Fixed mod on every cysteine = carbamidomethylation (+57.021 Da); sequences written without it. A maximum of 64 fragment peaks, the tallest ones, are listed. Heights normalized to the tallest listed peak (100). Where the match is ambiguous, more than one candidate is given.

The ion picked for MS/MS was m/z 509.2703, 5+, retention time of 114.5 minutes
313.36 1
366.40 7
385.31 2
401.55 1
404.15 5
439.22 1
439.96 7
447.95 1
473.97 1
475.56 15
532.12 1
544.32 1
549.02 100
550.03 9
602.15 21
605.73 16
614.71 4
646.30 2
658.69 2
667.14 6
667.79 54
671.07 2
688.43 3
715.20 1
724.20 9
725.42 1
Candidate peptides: {"DLRFGVKN(+0.98)GVDMIFASFIRRAE": "likely, 80%"}
Fragment ions: 439.96 (y7^2); 475.56 (y8^2); 549.02 (y9^2); 605.73 (y10^2); 688.43 (b6); 602.15 (b11^2); 667.79 (b12^2); 724.20 (b13^2)

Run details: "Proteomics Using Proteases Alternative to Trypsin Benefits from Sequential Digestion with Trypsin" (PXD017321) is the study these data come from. The sample originates from Schizosaccharomyces pombe OY26. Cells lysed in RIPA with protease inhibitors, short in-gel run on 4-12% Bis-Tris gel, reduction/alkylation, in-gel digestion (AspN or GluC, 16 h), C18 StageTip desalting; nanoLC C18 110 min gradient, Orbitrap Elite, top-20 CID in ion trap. The sample: strain: oy26; material: whole cell lysate; extract: in-gel digest with AspN. The proteins had been digested by Asp-N. Instrument: LTQ Orbitrap Elite (fragmentation by CID). Fragment m/z values are accurate only to about 0.5.